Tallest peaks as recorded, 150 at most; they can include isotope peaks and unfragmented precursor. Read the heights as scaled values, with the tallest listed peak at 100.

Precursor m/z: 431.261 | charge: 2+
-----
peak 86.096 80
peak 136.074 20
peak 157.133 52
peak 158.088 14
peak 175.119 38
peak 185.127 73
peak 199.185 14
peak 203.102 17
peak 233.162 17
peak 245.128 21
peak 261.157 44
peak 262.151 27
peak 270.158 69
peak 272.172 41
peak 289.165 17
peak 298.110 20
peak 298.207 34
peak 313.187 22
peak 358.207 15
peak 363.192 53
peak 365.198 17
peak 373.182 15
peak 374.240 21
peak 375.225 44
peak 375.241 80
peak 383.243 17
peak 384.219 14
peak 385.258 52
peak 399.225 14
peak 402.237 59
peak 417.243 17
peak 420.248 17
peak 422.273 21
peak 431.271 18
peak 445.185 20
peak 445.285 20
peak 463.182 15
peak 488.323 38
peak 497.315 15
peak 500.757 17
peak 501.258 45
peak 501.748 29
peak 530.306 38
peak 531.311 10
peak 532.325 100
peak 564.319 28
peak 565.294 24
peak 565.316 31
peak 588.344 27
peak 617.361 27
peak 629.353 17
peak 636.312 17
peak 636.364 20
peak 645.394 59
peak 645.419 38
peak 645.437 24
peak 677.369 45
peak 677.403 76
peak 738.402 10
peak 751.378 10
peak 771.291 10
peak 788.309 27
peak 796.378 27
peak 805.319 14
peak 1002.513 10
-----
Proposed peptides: {"ALLFELR": "75%"}
Precursor neutral mass: 860.507 Da
Fragment annotation:
86.096 → immonium L/I
157.133 → a2
175.119 → y1
185.127 → b2
298.207 → b3
417.243 → y3
445.285 → b4
564.319 → y4
677.403 → y5

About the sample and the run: Taxonomy: Homo sapiens. Conditions of this sample: strain: induced pluripotent stem cell line 606A1, passage 46; material: cell lysate. The enzyme used for digestion was trypsin. Spectra were acquired on TripleTOF 5600.